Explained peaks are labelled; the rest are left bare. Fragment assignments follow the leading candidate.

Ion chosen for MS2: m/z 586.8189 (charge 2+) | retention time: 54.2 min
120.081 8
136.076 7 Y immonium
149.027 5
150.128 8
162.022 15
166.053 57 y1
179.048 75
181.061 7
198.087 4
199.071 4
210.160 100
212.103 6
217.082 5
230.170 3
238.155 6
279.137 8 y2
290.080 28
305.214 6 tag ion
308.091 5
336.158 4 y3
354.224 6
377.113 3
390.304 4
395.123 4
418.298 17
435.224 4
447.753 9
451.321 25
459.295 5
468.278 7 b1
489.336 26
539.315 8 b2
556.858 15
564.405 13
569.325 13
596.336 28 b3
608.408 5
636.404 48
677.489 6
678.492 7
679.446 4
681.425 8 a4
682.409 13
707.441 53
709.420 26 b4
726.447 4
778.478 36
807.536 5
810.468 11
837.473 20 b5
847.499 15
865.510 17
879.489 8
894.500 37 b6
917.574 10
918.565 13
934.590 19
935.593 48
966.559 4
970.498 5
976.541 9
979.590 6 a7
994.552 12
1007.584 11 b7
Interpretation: (tmtpro)-YAGLQGLM(ox)
Match confidence: firm
Elemental formula: C46[13C]7H86N10[15N]2O15S; Share of listed intensity explained: 23%; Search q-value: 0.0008; Protein match: Glycogen debranching enzyme (Agl, F8VPN4); Location: 933-940; Precursor neutral mass: 1171.623 Da; Specificity: one end was not made by the enzyme; Order not fixed by the main ion series: none

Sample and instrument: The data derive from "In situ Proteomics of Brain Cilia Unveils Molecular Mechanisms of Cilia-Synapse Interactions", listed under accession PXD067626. Source organism: Mus musculus. Sample details: extract: streptavidin-enriched biotinylated proteins; fraction: fraction 5. Digestion of the proteins employed trypsin. Peptides were fragmented with HCD.